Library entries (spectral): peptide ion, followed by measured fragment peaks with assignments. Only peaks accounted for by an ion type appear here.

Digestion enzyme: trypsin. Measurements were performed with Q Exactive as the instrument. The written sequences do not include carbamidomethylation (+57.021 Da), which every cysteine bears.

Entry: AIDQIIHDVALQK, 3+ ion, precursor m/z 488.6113
101.070	15 "imm(Q)"
110.071	28 "imm(H)"
129.102	40 "y1-H2O+"
130.086	17 "y1-NH3+"
147.112	20 "y1+"
157.133	100 "a2+"
185.128	10 "b2+"
257.160	9 "y2-H2O+"
258.143	17 "y2-NH3+"
275.172	3 "y2+"
352.161	5 "internal-HDV"
357.176	18 "internal-IDQ"
366.176	6 "internal-IHD"
388.252	4 "y3+"
423.197	11 "internal-HDVA"
558.358	4 "y5+"
673.384	9 "y6+"
810.440	28 "y7+"
923.520	8 "y8+"
1005.534	3 "b9+"
ID confidence: 0.99

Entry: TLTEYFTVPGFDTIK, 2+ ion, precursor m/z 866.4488
120.080	3 "imm(F)"
129.103	1 "y1-H2O+"
130.087	1 "y1-NH3+"
136.076	5 "imm(Y)"
147.113	2 "y1+"
155.082	2 "internal-PG"
187.144	19 "a2+"
197.129	2 "b2-H2O+"
203.103	2 "internal-TE-CO"
213.088	3 "internal-TE-H2O"
215.140	12 "b2+"
231.098	10 "internal-TE"
298.177	7 "b3-H2O+"
302.151	3 "internal-PGF"
311.141	1 "internal-YF"
316.188	4 "b3+"
361.245	4 "y3+"
376.153	2 "internal-TEY-H2O"
394.160	2 "internal-TEY"
417.177	15 "internal-PGFD"
427.219	5 "b4-H2O+"
476.273	3 "y4+"
518.226	5 "internal-PGFDT"
590.286	3 "b5-H2O+"
623.341	2 "y5+"
631.308	5 "internal-PGFDTI"
680.363	3 "y6+"
759.407	8 "y7-H2O+"
777.416	100 "y7+"
876.483	9 "y8+"
977.532	14 "y9+"
1124.601	15 "y10+"
1287.659	5 "y11+"
ID confidence: 0.99